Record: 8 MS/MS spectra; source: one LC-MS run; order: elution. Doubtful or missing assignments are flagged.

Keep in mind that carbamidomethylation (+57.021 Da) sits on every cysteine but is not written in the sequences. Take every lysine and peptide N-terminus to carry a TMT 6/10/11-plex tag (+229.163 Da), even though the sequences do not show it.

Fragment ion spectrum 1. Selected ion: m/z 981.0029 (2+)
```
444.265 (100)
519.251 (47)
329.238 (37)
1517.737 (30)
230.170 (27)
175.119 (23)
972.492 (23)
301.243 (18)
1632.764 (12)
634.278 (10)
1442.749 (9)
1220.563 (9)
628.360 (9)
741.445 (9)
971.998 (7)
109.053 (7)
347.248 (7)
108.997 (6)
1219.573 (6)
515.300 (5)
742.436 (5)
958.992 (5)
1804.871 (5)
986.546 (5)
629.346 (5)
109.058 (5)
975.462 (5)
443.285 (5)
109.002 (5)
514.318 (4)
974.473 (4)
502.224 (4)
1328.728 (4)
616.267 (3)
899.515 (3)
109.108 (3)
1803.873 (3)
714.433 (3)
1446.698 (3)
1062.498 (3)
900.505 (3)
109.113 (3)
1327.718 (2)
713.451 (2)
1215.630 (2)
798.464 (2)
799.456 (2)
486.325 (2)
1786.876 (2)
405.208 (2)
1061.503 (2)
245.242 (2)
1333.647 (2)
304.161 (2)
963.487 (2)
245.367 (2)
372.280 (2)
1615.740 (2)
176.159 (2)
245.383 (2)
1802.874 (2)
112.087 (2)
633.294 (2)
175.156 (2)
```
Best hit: VNANIGTSPMLN[Deamidated]NTER
Confidence: likely
Close rivals: VN[Deamidated]ANIGTSPMLNNTER (long shot)
Observed mass: 1959.991 Da
Explained peaks (first sequence): 112.087 R-NH3 immonium, 175.119 y1, 230.170 whole tag, 301.243 a1, 304.161 y2, 329.238 b1, 405.208 y3, 443.285 b2, 486.325 a3, 502.224 y4-NH3, 514.318 b3, 519.251 y4, 616.267 y5-H2O, 628.360 b4, 634.278 y5, 713.451 a5, 741.445 b5, 798.464 b6, 899.515 b7, 971.998 p-H2O^2, 972.492 p-NH3^2, 975.462 y8, 986.546 b8, 1220.563 y11, 1327.718 b11, 1328.728 b11+i, 1333.647 y12, 1442.749 b12, 1615.740 y15-NH3, 1632.764 y15, 1786.876 b15

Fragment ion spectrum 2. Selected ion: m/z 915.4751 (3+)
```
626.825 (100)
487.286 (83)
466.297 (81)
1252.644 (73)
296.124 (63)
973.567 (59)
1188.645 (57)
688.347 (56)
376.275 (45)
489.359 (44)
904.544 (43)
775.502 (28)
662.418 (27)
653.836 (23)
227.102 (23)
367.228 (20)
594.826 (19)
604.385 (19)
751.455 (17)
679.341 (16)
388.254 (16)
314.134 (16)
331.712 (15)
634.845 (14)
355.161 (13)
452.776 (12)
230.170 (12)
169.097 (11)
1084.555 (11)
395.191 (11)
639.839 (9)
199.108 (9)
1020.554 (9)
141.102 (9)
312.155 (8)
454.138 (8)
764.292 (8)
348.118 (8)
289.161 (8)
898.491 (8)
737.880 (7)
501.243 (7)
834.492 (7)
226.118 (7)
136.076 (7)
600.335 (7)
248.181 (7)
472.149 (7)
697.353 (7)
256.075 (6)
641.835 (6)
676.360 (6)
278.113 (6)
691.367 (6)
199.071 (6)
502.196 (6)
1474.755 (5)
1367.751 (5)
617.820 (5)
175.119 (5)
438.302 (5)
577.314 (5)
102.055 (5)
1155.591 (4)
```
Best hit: HVPVIECP[Oxidation]ESVPAGEM[Oxidation]FDIK
Confidence: likely
Observed mass: 2743.403 Da
Explained peaks: 102.055 E immonium, 141.102 internal PA-CO, 169.097 internal PA, 226.118 internal PAG, 230.170 whole tag, 331.712 b4^2, 355.161 internal PAGE, 367.228 b1, 376.275 y1, 388.254 b5^2, 438.302 a2, 452.776 b6^2, 466.297 b2, 489.359 y2, 502.196 internal PAGEM[Oxidation], 594.826 y9-CH4SO^2, 604.385 y3, 617.820 y9-H2O^2, 626.825 y9^2, 653.836 b9^2, 662.418 b4, 676.360 y10^2, 688.347 b10-H2O^2, 697.353 b10^2, 737.880 b11-H2O^2, 751.455 y4, 775.502 b5, 834.492 y5-CH4SO, 898.491 y5, 904.544 b6, 1020.554 y7-CH4SO, 1084.555 y7, 1155.591 y8, 1188.645 y9-CH4SO, 1252.644 y9, 1474.755 b11-H2O

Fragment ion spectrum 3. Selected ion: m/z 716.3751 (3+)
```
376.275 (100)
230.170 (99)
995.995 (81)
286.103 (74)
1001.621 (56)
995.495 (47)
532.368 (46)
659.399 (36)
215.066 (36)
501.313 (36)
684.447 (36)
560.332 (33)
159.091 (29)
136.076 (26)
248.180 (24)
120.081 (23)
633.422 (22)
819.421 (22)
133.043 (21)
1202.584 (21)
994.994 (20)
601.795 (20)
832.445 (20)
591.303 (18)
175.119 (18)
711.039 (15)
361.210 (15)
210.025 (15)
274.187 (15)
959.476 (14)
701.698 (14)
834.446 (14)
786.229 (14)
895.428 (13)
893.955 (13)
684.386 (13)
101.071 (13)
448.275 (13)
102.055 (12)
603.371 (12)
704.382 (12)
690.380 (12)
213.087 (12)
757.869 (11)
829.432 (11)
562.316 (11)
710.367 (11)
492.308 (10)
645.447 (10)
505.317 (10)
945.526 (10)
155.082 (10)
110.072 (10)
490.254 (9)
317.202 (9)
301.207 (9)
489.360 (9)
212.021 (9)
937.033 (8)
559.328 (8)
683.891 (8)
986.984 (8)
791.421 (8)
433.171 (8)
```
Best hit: METIQIPGYTEQEK with a sodium ion in place of a proton (+21.982 Da); the site is not settled
Confidence: very likely
Observed mass: 2146.103 Da
Explained peaks: 101.071 Q immonium, 102.055 E immonium, 136.076 Y immonium, 230.170 whole tag, 361.210 b1, 376.275 y1, 490.254 b2, 505.317 y2, 591.303 b3, 601.795 y8^2, 704.382 b4, 710.367 p-H2O^3, 829.432 y12^2, 832.445 b5, 893.955 y13^2, 945.526 b6, 1202.584 y8

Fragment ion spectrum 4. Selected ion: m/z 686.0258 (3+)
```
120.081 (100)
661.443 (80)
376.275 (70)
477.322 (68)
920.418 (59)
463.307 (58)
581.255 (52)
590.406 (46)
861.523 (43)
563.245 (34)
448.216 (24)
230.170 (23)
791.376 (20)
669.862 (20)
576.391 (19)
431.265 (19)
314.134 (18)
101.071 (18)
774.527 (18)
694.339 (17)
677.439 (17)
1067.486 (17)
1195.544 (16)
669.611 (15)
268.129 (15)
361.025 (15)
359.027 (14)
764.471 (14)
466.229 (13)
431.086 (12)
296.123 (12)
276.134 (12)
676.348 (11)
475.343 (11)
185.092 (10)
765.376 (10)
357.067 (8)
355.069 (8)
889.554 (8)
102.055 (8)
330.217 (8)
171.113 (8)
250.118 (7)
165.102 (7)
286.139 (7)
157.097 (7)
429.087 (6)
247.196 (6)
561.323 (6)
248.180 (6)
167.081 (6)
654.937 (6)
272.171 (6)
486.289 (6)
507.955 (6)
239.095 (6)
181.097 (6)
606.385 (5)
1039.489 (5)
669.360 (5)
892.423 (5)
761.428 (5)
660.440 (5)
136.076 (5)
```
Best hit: W[Dioxidation]IDDEFQPSTLSK
Confidence: very likely
Observed mass: 2055.056 Da
Order not fixed by the main ion series: W1-I2
Explained peaks: 101.071 Q immonium, 102.055 E immonium, 120.081 F immonium, 157.097 internal PS-CO, 167.081 internal PS-H2O, 185.092 internal PS, 230.170 whole tag, 268.129 internal PST-H2O, 276.134 internal FQ, 286.139 internal PST, 330.217 y4-H2O^2, 376.275 y1, 431.265 y6^2, 463.307 y2, 486.289 y7-H2O^2, 561.323 b2, 576.391 y3, 676.348 b3, 677.439 y4, 764.471 y5, 791.376 b4, 861.523 y6, 892.423 a5, 920.418 b5, 1039.489 a6, 1067.486 b6, 1195.544 b7

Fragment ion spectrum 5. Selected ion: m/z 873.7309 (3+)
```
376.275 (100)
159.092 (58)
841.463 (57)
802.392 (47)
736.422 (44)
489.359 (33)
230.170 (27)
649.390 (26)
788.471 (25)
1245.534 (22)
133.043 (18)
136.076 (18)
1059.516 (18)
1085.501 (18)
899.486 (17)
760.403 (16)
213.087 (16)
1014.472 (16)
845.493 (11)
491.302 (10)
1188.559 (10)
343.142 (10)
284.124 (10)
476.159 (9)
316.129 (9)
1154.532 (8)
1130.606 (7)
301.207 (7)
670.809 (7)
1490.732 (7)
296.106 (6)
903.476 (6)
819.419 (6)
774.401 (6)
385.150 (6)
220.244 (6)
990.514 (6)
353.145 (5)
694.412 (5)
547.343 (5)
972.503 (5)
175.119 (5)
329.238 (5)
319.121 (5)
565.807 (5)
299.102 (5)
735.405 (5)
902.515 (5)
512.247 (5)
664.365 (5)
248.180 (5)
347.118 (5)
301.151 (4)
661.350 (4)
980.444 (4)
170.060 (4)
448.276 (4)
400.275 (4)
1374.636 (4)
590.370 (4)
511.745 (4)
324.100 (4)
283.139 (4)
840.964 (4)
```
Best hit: AFN[Ammonia-loss]QEPDACWECYSCIK
Confidence: toss-up
Close rivals: AFNQ[Ammonia-loss]EPDACWECYSCIK (long shot)
Observed mass: 2618.171 Da
Explained peaks (first sequence): 133.043 C(cam) immonium, 136.076 Y immonium, 159.092 W immonium, 213.087 internal PD, 230.170 whole tag, 284.124 internal PDA, 296.106 internal CY-CO, 301.207 b1, 316.129 internal WE, 319.121 internal CW-CO, 324.100 internal CY, 347.118 internal CW, 376.275 y1, 448.276 b2, 476.159 internal CWE, 489.359 y2, 649.390 y3, 736.422 y4, 774.401 a5, 802.392 b5, 899.486 y5, 1014.472 b7, 1059.516 y6, 1085.501 b8, 1188.559 y7, 1245.534 b9, 1374.636 y8

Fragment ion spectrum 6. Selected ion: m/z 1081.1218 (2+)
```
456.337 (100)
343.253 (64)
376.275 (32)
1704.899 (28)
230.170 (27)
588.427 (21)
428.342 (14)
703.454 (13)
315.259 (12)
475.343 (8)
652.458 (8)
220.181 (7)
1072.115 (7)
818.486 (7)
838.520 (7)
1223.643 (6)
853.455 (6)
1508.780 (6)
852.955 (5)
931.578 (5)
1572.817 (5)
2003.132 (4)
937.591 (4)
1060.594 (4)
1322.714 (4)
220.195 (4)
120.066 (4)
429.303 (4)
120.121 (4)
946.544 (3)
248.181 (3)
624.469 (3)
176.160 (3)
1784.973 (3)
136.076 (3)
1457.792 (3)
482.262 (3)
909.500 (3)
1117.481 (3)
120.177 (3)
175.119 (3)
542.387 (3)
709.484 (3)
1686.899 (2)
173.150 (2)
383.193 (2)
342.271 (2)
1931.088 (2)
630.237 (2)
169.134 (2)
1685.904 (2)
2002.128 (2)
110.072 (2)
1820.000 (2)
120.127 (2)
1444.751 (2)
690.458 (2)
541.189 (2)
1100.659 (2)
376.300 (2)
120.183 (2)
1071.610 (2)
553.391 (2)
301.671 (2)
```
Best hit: LIPVGEVYNQDDLVK isolated at M+1
Confidence: near certain
Observed mass: 2160.229 Da (M+1 peak)
Order not fixed by the main ion series: none
Explained peaks: 136.076 Y immonium, 230.170 whole tag, 315.259 a1, 343.253 b1, 376.275 y1, 383.193 internal PVGE, 428.342 a2, 456.337 b2, 475.343 y2, 482.262 internal PVGEV, 553.391 b3, 588.427 y3, 624.469 a4, 652.458 b4, 703.454 y4, 709.484 b5, 818.486 y5, 838.520 b6, 852.955 y13^2, 853.455 y13^2+i, 909.500 y14^2, 937.591 b7, 946.544 y6, 1060.594 y7, 1071.610 p-H2O^2, 1072.115 p-NH3^2, 1100.659 b8, 1223.643 y8, 1322.714 y9, 1457.792 b11, 1508.780 y11, 1572.817 b12, 1685.904 b13, 1686.899 y13-H2O, 1704.899 y13, 1784.973 b14

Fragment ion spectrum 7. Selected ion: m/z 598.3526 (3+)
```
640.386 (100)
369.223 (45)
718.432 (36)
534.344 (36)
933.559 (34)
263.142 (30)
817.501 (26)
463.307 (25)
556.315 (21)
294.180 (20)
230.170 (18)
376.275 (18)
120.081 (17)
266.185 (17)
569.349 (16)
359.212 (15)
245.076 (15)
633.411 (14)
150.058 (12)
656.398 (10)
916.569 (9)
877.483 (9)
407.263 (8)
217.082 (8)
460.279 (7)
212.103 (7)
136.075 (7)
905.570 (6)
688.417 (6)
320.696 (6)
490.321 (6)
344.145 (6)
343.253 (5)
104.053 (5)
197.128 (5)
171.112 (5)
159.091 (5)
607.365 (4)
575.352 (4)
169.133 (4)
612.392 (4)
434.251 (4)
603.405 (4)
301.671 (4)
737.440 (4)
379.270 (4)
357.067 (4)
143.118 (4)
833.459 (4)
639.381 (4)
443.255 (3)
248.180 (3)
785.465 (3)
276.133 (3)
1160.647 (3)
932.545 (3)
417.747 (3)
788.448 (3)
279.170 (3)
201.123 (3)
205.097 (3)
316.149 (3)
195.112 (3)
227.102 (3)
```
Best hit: IFLDVVN[Deamidated]EVASK
Confidence: very likely
Observed mass: 1792.036 Da
Order not fixed by the main ion series: N7-E8
Explained peaks: 120.081 F immonium, 230.170 whole tag, 343.253 b1, 344.145 internal VN[Deamidated]E, 376.275 y1, 463.307 y2, 490.321 b2, 534.344 y3, 603.405 b3, 633.411 y4, 718.432 b4, 817.501 b5, 877.483 y6, 916.569 b6, 1160.647 b8

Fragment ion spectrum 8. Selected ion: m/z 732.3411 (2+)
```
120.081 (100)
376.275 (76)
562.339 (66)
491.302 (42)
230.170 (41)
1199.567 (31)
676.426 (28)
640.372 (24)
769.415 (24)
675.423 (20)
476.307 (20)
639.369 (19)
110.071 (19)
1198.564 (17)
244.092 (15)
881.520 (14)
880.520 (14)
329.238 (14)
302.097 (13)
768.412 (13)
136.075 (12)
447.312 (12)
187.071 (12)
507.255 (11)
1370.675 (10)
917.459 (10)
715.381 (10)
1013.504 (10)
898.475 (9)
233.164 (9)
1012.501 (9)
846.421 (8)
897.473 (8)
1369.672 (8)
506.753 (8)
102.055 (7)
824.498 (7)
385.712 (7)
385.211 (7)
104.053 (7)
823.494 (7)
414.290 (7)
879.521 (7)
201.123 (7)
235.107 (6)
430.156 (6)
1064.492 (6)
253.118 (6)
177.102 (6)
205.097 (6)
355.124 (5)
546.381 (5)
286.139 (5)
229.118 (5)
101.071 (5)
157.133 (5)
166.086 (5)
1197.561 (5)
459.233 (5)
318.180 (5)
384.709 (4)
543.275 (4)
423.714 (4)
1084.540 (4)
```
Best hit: LADEGMAM[Oxidation]FSF
Confidence: very likely
Observed mass: 1462.668 Da
Cleavage: one end was not made by the enzyme
Order not fixed by the main ion series: L1-A2, D3-G5
Explained peaks: 102.055 E immonium, 104.053 M immonium, 120.081 F immonium, 166.086 y1, 230.170 whole tag, 235.107 y2-H2O, 253.118 y2, 414.290 b2, 715.381 b5, 846.421 b6, 917.459 b7, 1064.492 b8

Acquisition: Sample origin: Oceanidesulfovibrio marinus. Sample details: run type: fraction series; strain: CS1; material: cells. The digest was prepared with trypsin. The measurements used Q Exactive Plus as the mass spectrometer and HCD for fragmentation.